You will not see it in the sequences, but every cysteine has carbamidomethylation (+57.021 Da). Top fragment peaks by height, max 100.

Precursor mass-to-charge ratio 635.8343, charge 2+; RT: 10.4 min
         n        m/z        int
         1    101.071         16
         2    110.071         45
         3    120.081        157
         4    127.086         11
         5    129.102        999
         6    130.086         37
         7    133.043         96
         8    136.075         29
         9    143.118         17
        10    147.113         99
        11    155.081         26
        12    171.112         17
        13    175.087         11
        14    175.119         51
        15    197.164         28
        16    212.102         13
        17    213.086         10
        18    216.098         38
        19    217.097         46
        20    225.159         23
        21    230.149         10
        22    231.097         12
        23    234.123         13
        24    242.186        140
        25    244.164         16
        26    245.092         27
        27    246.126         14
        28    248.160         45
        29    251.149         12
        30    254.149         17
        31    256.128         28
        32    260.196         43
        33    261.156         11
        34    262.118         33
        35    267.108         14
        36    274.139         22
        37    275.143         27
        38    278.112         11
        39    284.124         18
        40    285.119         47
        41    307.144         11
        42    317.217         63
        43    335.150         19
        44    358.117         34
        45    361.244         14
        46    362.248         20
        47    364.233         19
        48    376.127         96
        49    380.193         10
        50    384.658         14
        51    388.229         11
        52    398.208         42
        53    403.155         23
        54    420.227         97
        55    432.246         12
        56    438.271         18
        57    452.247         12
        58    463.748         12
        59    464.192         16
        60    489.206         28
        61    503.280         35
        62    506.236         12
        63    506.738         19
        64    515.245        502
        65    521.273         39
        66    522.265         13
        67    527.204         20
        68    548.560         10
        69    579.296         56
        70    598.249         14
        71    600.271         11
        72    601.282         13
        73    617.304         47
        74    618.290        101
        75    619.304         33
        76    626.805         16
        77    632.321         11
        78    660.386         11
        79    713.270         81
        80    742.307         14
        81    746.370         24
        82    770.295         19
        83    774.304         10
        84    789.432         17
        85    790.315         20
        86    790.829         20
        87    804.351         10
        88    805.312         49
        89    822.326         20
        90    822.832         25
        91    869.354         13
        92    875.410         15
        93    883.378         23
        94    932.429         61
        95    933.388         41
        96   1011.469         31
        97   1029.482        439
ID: LKPGENEADGLK, confident, 99%
PTMs: none; Calculated monoisotopic mass: 1269.6565 Da; Share of listed intensity explained: 55%; Cleavages seen: 11 of 11; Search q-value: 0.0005; Stretches of unproven order: none
Assigned peaks: 129.10 (y1-H2O), 130.09 (y1-NH3), 147.11 (y1), 225.16 (b2-NH3), 242.19 (b2), 260.20 (y2), 284.12 (internal-PGE), 317.22 (y3), 432.25 (y4), 503.28 (y5), 506.24 (b10(2+)), 515.25 (y10(2+)), 579.30 (y11(2+)), 598.25 (internal-PGENEA), 632.32 (y6), 746.37 (y7), 875.41 (y8), 932.43 (y9), 1011.47 (b10), 1029.48 (y10)

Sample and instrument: The sample under study is from Arabidopsis thaliana. Proteolysis was carried out with trypsin. Instrument used: LTQ. Fragmentation used: HCD.